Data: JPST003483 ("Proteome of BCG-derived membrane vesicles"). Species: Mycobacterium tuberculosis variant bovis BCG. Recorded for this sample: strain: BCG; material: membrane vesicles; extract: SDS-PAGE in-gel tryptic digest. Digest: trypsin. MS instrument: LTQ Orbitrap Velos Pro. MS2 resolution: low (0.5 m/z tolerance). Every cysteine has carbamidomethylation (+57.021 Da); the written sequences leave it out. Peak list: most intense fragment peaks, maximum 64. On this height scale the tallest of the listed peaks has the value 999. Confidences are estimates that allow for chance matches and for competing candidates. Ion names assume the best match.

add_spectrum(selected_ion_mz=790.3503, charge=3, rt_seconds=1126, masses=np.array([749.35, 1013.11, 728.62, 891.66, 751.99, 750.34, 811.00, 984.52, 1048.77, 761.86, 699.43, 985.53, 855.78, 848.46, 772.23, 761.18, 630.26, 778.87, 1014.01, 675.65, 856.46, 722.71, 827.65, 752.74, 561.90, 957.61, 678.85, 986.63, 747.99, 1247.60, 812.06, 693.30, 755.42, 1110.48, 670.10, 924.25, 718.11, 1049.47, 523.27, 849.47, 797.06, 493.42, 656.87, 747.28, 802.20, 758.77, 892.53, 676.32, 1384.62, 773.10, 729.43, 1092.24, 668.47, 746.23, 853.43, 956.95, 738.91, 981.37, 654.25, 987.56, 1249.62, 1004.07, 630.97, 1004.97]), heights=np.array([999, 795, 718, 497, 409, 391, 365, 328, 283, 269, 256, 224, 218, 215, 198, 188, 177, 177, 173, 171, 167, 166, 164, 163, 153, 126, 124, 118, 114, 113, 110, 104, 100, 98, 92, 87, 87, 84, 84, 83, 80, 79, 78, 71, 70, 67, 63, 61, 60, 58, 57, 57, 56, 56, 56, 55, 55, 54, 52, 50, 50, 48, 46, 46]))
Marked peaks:
523.27 y5
749.35 y7 +PE
848.46 y8 +V
493.42 y9 2+ +H
561.90 y10 2+ +H
630.26 y11 2+ +H
758.77 y13 2+ +QE
827.65 y14 2+ +H
855.78 y15 2+ +G
891.66 y16 2+ +A
984.52 y18 2+ +GE
656.87 y18 3+
1013.11 y19 2+ +G
1048.77 y20 2+ +A
1092.24 y21 2+ +S
728.62 y21 3+
751.99 y22 3+ +A
853.43 b10
981.37 b11 +Q
1110.48 b12 +E
1247.60 b13 +H
1384.62 b14 +H
761.18 b15 2+ +H
811.00 b16 2+ +V
924.25 b18 2+ +PE
1004.07 y19-H2O 2+
750.34 y7 13C
849.47 y8 13C
Peptide matches:
1. DASAGGEAGHQEHHHVPESGFGR, secure
Modifications: none
Mass error: -1.6 ppm
Explained intensity: 63%
Bond coverage: 16 of 22
Residues the ladder does not order: G6-E7, P17-E18, S19-R23